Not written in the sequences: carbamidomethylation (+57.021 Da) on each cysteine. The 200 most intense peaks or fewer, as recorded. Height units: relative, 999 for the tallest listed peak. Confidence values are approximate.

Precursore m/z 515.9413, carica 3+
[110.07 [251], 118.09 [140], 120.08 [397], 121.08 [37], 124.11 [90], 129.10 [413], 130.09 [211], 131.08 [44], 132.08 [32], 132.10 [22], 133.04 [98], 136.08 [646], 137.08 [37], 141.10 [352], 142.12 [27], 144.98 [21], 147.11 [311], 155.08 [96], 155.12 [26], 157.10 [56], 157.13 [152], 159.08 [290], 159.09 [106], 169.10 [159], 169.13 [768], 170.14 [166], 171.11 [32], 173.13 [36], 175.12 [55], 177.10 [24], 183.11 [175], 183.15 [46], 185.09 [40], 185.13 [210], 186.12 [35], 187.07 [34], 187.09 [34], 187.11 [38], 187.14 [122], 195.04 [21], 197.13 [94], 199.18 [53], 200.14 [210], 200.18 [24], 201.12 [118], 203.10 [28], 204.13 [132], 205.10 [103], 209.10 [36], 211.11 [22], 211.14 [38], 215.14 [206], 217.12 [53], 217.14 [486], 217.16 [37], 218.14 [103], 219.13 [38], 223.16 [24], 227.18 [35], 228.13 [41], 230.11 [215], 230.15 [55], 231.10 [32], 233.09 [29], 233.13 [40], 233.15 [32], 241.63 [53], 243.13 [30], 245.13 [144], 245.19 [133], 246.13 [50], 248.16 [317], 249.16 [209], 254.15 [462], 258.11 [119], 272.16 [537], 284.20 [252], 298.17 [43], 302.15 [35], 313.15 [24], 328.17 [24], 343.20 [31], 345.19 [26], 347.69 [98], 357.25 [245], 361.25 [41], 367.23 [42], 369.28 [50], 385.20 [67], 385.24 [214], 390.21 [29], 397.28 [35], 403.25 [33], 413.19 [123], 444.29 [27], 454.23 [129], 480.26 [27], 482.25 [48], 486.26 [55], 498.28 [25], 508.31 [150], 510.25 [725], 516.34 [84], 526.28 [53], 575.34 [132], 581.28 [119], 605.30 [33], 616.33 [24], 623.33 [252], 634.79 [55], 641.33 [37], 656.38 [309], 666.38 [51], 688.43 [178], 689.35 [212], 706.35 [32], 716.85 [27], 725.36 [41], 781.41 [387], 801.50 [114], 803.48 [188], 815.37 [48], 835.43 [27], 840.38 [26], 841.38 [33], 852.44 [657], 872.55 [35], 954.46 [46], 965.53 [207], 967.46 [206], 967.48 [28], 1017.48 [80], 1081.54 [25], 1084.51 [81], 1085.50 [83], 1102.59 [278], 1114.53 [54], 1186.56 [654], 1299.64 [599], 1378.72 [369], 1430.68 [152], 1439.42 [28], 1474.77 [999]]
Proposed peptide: APGFAHLAGTDFITK (confidence 99%)
Modifications: none
Chemical formula: C72H108N18O20
Protein match: Complex I-49kD (NEMVEDRAFT_v1g110807, A7SAD2)
Protein positions: 375-389
Ions assigned: y14 at 1474.77, internal PGFAH at 510.25, y8 at 852.44, y1-H2O at 129.10, imm(F) at 120.08, y7 at 781.41, a2 at 141.10, y2 at 248.16, y1 at 147.11, y10 at 1102.59, internal PGFAHL at 623.33, imm(H) at 110.07, internal AGT at 230.11, y13²⁺ at 689.35, y1-NH3 at 130.09, y9 at 965.53, b2 at 169.10, y4 at 508.31, internal GFAH at 413.19, b6 at 581.28, b7²⁺ at 347.69, y2-H2O at 230.15, y3 at 361.25, imm(F) 13C at 121.08, internal PGF at 302.15

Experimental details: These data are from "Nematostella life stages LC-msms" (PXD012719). The sample was obtained from Nematostella vectensis. The digest was prepared with trypsin. For these measurements the instrument was Q Exactive. These are deconvoluted peaks, so an ion of higher charge, the precursor included, can appear at its 1+ m/z.